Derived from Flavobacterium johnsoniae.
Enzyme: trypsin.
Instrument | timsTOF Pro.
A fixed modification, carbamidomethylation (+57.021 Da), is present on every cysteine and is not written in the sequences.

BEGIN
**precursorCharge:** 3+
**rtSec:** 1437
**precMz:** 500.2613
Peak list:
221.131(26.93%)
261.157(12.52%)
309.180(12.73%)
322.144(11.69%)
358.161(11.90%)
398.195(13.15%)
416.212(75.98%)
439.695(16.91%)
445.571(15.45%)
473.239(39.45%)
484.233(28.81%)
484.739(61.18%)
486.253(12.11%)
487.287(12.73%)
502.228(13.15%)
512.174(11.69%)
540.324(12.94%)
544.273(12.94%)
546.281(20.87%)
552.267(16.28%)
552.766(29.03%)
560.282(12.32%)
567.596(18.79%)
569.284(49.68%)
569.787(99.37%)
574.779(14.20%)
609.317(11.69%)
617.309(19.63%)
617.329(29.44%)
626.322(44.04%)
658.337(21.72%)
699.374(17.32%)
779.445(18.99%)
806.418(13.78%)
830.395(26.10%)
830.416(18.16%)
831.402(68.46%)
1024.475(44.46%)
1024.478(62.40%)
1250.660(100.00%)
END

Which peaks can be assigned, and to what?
[(416.212, "y4"), (473.239, "y5"), (830.395, "y9"), (484.233, "y10++"), (1024.478, "y11"), (569.284, "y12++"), (1250.660, "y13"), (699.374, "y14++"), (560.282, "y12-H2O++"), (617.309, "y13-NH3++"), (221.131, "a2")]

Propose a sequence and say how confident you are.
TFLIGHGDGKGPGDK 99%